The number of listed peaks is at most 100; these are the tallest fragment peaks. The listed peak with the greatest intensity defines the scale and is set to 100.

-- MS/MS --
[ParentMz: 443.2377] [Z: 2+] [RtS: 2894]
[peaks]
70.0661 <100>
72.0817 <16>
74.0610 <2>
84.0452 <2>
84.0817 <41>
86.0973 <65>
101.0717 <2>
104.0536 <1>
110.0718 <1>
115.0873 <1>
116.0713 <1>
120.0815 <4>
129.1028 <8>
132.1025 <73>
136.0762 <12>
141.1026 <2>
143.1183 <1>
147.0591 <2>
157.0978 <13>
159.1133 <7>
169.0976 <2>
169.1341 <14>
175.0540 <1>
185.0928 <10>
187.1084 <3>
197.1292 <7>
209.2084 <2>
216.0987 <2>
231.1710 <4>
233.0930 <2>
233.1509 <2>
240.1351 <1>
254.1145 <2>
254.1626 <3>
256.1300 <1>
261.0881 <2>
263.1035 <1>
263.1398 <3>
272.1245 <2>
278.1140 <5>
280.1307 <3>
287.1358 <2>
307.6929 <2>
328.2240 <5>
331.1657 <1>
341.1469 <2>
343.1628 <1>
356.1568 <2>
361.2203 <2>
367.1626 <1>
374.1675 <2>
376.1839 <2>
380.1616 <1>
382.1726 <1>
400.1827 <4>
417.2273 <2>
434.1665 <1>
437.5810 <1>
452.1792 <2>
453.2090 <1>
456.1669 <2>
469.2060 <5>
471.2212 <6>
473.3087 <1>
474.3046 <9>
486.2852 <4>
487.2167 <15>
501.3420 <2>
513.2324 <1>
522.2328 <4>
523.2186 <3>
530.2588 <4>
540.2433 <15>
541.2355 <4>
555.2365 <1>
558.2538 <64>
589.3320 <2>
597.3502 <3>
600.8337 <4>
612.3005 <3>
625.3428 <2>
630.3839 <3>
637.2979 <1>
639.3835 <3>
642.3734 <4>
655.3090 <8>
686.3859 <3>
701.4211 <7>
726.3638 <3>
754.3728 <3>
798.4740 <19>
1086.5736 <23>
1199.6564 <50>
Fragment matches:
132.1025 y1 +L
231.1710 y2 +V
328.2240 y3 +P
185.0928 b2 +SP
272.1245 b3 +S
487.2167 b5 +SQ
558.2538 b6 +A
655.3090 b7 +P
754.3728 b8 +V
254.1145 b3-H2O
341.1469 b4-H2O
469.2060 b5-H2O
540.2433 b6-H2O
637.2979 b7-H2O
157.0978 a2
530.2588 a6
141.1026 AP-CO internal
169.0976 AP internal
169.1341 PV-CO internal
197.1292 PV internal
216.0987 SQ internal
287.1358 SQA internal
374.1675 SSQA internal
400.1827 PSSQ internal
471.2212 PSSQA internal
70.0661 immonium P
72.0817 immonium V
84.0452 immonium Q-NH3
86.0973 immonium L/I
101.0717 immonium Q
Candidates: {"SPSSQAPVL": "98%"}
Modifications: none; Backbone bonds with an ion: 6 of 8; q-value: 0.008; Source protein: Mucin-16 (MUC16, Q8WXI7); Location: 4744-4752; Protein's organism: Homo sapiens; Precursor neutral mass: 884.461 Da; Order not shown by the fragments: S1-P2, S4-Q5
Apparently also in the isolation window: KPRYPPDSVRL, charge 3, m/z 443.25; its peaks: y4 474.3046, y5 589.3320, b5 642.3734, y6 686.3859, y10 1199.6564

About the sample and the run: Sample: Homo sapiens. Sample conditions: material: ovarian tumor tissue; clinical group: high-grade serous ovarian carcinoma; extract: MHC class I immunoprecipitated peptides (W6/32). Keep in mind that nobody digested this sample with a protease before measuring it. Data were collected on Q Exactive HF.